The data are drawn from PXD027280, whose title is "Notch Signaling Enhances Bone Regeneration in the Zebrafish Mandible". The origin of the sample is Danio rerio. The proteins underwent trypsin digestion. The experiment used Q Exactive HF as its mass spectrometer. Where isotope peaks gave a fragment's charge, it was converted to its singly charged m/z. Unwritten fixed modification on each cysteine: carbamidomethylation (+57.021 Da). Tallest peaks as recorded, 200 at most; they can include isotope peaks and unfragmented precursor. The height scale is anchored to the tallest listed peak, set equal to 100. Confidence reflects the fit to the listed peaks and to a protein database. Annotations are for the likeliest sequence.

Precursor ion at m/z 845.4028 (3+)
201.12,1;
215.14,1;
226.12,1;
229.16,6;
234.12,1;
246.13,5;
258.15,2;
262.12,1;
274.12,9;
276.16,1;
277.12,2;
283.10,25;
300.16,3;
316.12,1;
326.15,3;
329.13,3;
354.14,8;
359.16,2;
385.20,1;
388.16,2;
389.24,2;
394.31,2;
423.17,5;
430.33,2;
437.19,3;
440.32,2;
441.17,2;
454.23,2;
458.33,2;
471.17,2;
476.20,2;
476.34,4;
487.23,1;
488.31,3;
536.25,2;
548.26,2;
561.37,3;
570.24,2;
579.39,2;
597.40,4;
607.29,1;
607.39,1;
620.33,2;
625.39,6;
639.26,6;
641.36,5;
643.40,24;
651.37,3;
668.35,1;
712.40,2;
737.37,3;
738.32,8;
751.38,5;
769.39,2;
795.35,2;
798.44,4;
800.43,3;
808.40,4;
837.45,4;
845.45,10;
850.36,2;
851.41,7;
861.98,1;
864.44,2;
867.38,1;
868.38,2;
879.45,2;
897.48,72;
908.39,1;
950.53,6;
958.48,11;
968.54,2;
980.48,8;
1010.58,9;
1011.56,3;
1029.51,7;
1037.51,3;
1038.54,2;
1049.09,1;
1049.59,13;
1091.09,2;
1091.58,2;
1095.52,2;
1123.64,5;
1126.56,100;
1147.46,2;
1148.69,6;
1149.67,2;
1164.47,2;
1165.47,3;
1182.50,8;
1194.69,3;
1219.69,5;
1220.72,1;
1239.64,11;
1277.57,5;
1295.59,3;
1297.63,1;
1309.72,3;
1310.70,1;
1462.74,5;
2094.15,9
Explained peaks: 1126.56 y9, 1239.64 y10, 958.48 y7, 274.12 b2, 1182.50 b10, 1029.51 y8, 639.26 internal-PACFY, 246.13 a2, 1277.57 b11-H2O, 798.44 y6, 329.13 internal-PAC, 651.37 y5, 300.16 internal-EGI, 1165.47 b10-NH3, 1295.59 b11, 488.31 y4, 620.33 y10++, 476.20 internal-PACF, 1164.47 b10-H2O, 570.24 internal-CFYV, 471.17 internal-CFY, 850.36 b7-NH3, 389.24 y3, 388.16 b3, 258.15 y2-H2O, 868.38 b7 isotope, 316.12 internal-EEG, 867.38 b7, 276.16 y2, 668.35 y11-NH3++
Proposed sequence: SWNFGQFEEGILPACFYVLEK
ID confidence: 0.99
Close rivals: none
Formula: C120H168N26O33S | Theoretical neutral mass: 2533.1988 Da | Precursor mass error: -4.8 ppm | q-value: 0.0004 | Source protein: Protein-glutamine gamma-glutamyltransferase K (tgm1l2, A0AC58IMJ0) | Location: 349-369 | Neutral mass: 2533.187 Da | Stretches of unproven order: S1-W2, F4-F7, E8-G10, E20-K21